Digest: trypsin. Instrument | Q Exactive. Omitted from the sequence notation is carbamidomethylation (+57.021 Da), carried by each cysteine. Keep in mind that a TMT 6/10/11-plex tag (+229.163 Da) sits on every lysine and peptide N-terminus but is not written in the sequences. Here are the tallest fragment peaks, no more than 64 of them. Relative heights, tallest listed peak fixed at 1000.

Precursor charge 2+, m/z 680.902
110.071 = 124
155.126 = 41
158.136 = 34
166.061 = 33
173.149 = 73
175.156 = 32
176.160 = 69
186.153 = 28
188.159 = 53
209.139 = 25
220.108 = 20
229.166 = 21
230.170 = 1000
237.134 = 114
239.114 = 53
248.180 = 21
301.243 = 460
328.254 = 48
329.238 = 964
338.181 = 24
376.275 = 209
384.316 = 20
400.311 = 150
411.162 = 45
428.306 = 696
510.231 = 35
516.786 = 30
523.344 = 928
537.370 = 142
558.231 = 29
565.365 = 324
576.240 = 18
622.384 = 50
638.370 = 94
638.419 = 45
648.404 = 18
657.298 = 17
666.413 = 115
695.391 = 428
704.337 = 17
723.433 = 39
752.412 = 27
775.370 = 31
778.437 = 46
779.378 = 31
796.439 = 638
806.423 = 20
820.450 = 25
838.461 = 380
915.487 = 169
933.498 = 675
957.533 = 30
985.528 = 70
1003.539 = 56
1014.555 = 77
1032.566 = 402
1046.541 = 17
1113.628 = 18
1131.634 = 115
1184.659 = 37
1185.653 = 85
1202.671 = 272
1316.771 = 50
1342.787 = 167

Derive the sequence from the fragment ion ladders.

Precursor record: m/z 680.902 | charge 2+ | neutral mass 1359.789 Da.

y ions, from the C-terminus, starting at water plus a proton (19.018):
y1 376.275: +357.257 = K(+229.16)
y2 523.344: +147.069 = F
y3 638.370: +115.026 = D
y4 695.391: +57.021 = G
y5 796.439: +101.048 = T
y6 933.498: +137.059 = H
y7 1032.566: +99.068 = V
Gap between the last y ion and the whole peptide (MH+): 328.23 = V with the terminal +229.16

b series from the N-terminal end, starting value H+ (1.007):
b1 329.238: +328.231 = V with the terminal +229.16
b2 428.306: +99.068 = V
b3 565.365: +137.059 = H
b4 666.413: +101.048 = T
b5 723.433: +57.020 = G
b6 838.461: +115.028 = D
b7 985.528: +147.067 = F
Gap between the last b ion and the whole peptide (MH+, less water): 357.26 = K(+229.16)

Calculated mass 1359.792 Da; matched peptide VVHTGDFK.

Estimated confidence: 99%
Assigned peaks:
immonium H: 110.071
int(VH-28): 209.139
tag ion: 230.170
int(VH): 237.134
int(HT): 239.114
a1: 301.243
b1: 329.238
int(VHT): 338.181
y1: 376.275
a2: 400.311
int(HTGD): 411.162
b2: 428.306
y7^2: 516.786
y2: 523.344
a3: 537.370
b3: 565.365
y3: 638.370
a4: 638.419
b4-18: 648.404
b4: 666.413
y4: 695.391
b5: 723.433
y5: 796.439
b6-18: 820.450
b6: 838.461
y6-18: 915.487
y6: 933.498
a7: 957.533
b7: 985.528
y7-18: 1014.555
y7: 1032.566